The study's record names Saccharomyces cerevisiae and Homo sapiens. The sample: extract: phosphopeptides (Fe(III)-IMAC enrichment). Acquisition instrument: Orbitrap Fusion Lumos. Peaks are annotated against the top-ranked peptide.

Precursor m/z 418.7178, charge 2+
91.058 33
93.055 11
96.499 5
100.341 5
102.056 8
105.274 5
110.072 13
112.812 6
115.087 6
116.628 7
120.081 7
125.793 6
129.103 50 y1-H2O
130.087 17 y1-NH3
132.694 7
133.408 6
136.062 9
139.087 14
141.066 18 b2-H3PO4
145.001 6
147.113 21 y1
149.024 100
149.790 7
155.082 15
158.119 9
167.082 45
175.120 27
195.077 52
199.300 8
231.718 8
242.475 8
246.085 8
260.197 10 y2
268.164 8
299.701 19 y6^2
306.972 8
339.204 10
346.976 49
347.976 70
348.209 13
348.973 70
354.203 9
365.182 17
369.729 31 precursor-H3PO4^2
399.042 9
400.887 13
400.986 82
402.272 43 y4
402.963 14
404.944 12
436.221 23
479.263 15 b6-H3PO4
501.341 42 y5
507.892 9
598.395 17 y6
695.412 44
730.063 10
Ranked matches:
* AS(ph)PVAALK, probability 99%
PTMs: phosphorylation on S2
Calculated mass: 835.4205 Da
Bonds covered: 5 of 7
Precursor neutral mass: 835.421 Da
Order not shown by the fragments: A1-S2